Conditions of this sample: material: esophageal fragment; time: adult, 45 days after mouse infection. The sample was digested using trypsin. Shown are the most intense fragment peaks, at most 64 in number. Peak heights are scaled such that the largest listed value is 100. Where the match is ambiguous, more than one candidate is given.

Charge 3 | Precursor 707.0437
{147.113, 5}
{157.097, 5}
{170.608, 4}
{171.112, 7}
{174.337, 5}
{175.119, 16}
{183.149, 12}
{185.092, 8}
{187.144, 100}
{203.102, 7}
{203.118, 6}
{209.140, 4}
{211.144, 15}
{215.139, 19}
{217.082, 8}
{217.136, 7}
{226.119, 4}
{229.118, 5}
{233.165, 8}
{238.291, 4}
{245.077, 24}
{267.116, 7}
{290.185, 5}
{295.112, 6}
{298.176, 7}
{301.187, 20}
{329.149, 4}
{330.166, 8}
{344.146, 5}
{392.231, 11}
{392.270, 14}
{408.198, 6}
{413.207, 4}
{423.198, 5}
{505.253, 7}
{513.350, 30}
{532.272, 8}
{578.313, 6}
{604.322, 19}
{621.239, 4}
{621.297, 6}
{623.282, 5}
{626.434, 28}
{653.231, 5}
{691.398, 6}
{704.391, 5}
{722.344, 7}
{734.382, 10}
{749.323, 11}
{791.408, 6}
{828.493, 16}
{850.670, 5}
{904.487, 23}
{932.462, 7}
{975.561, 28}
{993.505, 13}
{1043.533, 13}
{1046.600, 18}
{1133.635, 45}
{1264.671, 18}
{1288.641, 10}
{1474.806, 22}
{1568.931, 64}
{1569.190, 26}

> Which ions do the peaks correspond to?
175.119 y1+ +R, 513.350 y4+ +PIK, 626.434 y5+ +I, 828.493 y7+ +SD, 975.561 y8+ +F, 1046.600 y9+ +A, 1133.635 y10+ +S, 1264.671 y11+ +M, 1474.806 y13+ +PL, 215.139 b2+ +TL, 330.166 b3+ +D, 187.144 a2+, 157.097 internal-SP-CO, 183.149 internal-PL-CO, 185.092 internal-SP, 211.144 internal-PL, 217.082 internal-DE-CO, 229.118 internal-LD, 245.077 internal-DE, 298.176 internal-SPL, 344.146 internal-DEV

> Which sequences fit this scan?
- TLDEVSPLMSAFSDIPIKR 99%